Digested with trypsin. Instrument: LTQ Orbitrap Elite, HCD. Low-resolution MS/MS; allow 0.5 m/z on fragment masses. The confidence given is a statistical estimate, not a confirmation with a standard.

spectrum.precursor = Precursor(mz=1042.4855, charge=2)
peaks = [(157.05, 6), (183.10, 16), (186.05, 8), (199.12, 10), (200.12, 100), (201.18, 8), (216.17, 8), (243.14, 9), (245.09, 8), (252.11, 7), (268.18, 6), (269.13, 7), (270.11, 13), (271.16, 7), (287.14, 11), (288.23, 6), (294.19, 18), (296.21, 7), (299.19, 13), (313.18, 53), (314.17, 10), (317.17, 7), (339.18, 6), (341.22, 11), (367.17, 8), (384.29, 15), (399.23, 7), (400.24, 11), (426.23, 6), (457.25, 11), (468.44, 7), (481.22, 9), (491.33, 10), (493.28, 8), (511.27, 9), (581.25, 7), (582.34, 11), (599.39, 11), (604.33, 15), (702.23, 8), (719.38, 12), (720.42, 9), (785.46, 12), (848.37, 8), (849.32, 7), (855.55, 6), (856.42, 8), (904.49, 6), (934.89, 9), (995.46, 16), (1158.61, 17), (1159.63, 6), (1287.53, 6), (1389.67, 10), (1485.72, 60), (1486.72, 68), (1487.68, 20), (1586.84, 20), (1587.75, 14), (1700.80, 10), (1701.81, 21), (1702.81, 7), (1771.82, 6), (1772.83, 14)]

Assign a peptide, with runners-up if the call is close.
- AQLANTPTEYFEDFYFK | 99%

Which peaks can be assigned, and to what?
183.10 = b2-NH3 | 200.12 = b2 | 294.19 = y2 | 296.21 = b3-NH3 | 313.18 = b3 | 367.17 = b4-NH3 | 384.29 = b4 | 457.25 = y3 | 481.22 = b5-NH3 | 581.25 = b6-H2O | 582.34 = b6-NH3 | 599.39 = b6 | 604.33 = y4 | 719.38 = y5 | 848.37 = y6 | 995.46 = y7 | 1158.61 = y8 | 1159.63 = y8 M+1 | 1287.53 = y9 | 1485.72 = y11 | 1486.72 = y11 M+1 | 1586.84 = y12 | 1587.75 = y12 M+1 | 1700.80 = y13 | 1771.82 = y14 | 1772.83 = b15-H2O